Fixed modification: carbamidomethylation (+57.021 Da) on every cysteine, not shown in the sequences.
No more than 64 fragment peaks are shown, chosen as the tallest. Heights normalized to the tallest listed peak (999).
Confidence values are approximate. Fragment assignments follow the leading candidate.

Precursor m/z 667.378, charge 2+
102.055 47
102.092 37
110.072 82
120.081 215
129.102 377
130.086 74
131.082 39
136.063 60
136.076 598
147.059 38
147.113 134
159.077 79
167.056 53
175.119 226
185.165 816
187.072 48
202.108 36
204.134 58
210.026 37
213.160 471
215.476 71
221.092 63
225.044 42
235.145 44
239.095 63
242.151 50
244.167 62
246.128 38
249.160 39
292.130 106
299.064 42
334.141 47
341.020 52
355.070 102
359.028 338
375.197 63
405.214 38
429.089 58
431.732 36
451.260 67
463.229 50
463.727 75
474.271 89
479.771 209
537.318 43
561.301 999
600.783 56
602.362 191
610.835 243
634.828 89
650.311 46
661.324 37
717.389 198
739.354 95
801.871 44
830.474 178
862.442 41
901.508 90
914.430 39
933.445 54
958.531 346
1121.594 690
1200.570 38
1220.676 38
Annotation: 102.055 (immonium E), 136.076 (immonium Y), 175.119 (y1), 185.165 (a2), 213.160 (b2), 221.092 (internal-YG), 242.151 (internal-GAL), 292.130 (internal-YGA), 375.197 (y3), 405.214 (internal-YGAL), 451.260 (y8++), 474.271 (y4), 479.771 (y9++), 561.301 (y10++), 602.362 (y5), 610.835 (y11++), 717.389 (y6), 830.474 (y7), 901.508 (y8), 958.531 (y9), 1121.594 (y10), 1220.676 (y11)
Candidates, best first:
- IVYGALDKVAER - 0.99
Modified residues: none; Theoretical neutral mass: 1332.7402 Da; Backbone bonds with an ion: 10 of 11; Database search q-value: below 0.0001

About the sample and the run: enzyme=trypsin. Acquired on Q Exactive HF-X with HCD.